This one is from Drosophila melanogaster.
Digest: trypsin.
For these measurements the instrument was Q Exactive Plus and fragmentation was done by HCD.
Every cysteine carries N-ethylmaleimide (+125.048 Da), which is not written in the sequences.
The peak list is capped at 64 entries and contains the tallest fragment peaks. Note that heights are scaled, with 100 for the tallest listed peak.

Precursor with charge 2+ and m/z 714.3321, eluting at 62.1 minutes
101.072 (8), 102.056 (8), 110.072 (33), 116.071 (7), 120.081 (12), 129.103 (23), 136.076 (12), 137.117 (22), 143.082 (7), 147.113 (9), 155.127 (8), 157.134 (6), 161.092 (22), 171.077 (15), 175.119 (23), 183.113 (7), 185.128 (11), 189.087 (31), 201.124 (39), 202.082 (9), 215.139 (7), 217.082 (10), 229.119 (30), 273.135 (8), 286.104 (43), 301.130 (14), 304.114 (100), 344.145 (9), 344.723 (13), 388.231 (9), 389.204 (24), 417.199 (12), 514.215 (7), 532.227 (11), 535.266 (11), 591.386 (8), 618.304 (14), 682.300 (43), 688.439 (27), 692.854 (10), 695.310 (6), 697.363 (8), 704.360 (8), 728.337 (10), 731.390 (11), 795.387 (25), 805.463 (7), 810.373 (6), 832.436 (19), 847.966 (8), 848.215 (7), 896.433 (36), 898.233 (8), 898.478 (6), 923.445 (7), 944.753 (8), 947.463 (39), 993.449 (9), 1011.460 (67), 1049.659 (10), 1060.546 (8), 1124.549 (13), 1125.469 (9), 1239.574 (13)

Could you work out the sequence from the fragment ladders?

The neutral mass is 1426.650 Da for the 2+ precursor at m/z 714.3321.

Start at 19.018 (water plus a proton) and follow the y series from the C-terminus:
y1 175.119: +156.101 = R
y3 388.231: +213.112 = a gap (could be G + R, or N + V, in either order)
y4 535.266: +147.035 = M(+15.99)
y5 682.300: +147.034 = M(+15.99)
y6 795.387: +113.087 = L/I
y7 896.433: +101.046 = T
y8 1011.460: +115.027 = D
y9 1124.549: +113.089 = L/I
y10 1239.574: +115.025 = D
Beyond the last y ion, up to the whole peptide (MH+): 188.08 = a gap (could be S + T, in either order)

b-ion series, N-terminus onward, starting at 1.007 (a proton):
b2 189.087: +188.080 = a gap (could be G + M, or S + T, in either order)
b3 304.114: +115.027 = D
b4 417.199: +113.085 = L/I
b5 532.227: +115.028 = D

That gives (188.080 Da)DLDTLM[+15.9949]M[+15.9949](213.112 Da)R; these steps do not settle the rest. Any L could be I.

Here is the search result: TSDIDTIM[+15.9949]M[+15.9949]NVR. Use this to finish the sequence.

- TS: calculated 188.080, observed 188.080
- NV: calculated 213.111, observed 213.112
Total: 1426.643 Da calculated, 1426.650 Da from the precursor.

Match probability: 0.99
Fragment assignments: b3 304.11; y8 1011.46; y5 682.30; b3-H2O 286.10; internal-DI-CO 201.12; y8-CH4SO 947.46; y7 896.43; b2 189.09; internal-DI 229.12; y6 795.39; a4 389.20; y1 175.12; a2 161.09; y7-CH4SO 832.44; b2-H2O 171.08; y5-CH4SO 618.30; y9 1124.55; y10 1239.57; b4 417.20; y4 535.27; b5 532.23; y6-CH4SO 731.39; internal-DT 217.08; y3 388.23; y8-H2O 993.45; internal-DID 344.15; y9-CH4SO 1060.55; b5-H2O 514.22; internal-TI 215.14